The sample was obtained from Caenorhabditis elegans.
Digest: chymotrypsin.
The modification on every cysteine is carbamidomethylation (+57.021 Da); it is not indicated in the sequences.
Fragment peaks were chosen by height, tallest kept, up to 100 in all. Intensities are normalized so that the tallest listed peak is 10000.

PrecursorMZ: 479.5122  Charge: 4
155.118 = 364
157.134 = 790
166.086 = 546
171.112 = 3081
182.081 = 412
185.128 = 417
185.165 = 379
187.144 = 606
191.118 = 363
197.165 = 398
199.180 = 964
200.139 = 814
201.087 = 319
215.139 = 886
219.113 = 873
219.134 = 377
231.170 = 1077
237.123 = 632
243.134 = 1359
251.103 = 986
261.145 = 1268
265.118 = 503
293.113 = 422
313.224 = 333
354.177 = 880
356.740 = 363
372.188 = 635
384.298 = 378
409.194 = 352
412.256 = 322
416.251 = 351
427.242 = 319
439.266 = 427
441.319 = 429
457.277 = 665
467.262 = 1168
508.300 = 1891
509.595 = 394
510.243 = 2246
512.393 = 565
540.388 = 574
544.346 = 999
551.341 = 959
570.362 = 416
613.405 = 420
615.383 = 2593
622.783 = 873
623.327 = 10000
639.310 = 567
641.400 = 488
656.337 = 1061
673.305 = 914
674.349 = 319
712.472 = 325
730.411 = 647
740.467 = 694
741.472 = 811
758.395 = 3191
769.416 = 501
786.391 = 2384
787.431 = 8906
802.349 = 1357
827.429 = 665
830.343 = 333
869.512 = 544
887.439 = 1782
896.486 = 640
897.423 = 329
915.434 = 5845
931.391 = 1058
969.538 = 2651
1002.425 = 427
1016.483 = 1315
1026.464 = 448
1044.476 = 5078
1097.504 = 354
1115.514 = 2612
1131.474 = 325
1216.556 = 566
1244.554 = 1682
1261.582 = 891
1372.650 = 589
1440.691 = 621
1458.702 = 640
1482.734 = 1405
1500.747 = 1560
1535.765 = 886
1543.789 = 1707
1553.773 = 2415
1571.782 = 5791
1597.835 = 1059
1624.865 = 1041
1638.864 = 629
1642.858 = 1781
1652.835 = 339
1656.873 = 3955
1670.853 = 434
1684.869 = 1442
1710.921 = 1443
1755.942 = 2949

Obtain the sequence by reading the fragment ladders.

The 4+ precursor at m/z 479.5122 corresponds to a neutral mass of 1914.020 Da.

For the b series, read from the N-terminus and start from a proton (1.007):
b2 215.139: +214.132 = tentatively L/I + T, order unknown
b4 508.300: +293.161 = tentatively H + R, order unknown
b5 623.327: +115.027 = D
b6 786.391: +163.064 = Y
b7 915.434: +129.043 = E
b8 1044.476: +129.042 = E
b9 1115.514: +71.038 = A
b10 1244.554: +129.040 = E
b11 1372.650: +128.096 = K
b12 1500.747: +128.097 = K
b13 1571.782: +71.035 = A
b14 1684.869: +113.087 = L/I
MH+ minus water minus the last b ion: 212.15 = tentatively L/I + V, order unknown

Result: (214.132 Da)(293.161 Da)DYEEAEKKAL(212.15 Da), incomplete where a mass is shown. L = Leu or Ile.

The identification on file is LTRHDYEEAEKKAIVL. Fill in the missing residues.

214.132 = LT (calculated 214.132)
293.161 = RH (calculated 293.160)
212.15 = VL (calculated 212.152)
Whole peptide: calculated 1914.021 Da, measured 1914.020.

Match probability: 0.99
Ions assigned:
m/z 187.144: a2+
m/z 215.139: b2+
m/z 231.170: y2+
m/z 313.224: int KAI
m/z 409.194: int RHD
m/z 441.319: int KKAI
m/z 457.277: int AEKK
m/z 508.300: b4+
m/z 510.243: int TRHD
m/z 622.783: b10++
m/z 623.327: b5+
m/z 758.395: a6+
m/z 786.391: b6+
m/z 887.439: a7+
m/z 897.423: b7-H2O+
m/z 915.434: b7+
m/z 1016.483: a8+
m/z 1026.464: b8-H2O+
m/z 1044.476: b8+
m/z 1097.504: b9-H2O+
m/z 1115.514: b9+
m/z 1216.556: a10+
m/z 1244.554: b10+
m/z 1372.650: b11+
m/z 1482.734: b12-H2O+
m/z 1500.747: b12+
m/z 1543.789: a13+
m/z 1553.773: b13-H2O+
m/z 1571.782: b13+
m/z 1656.873: a14+
m/z 1684.869: b14+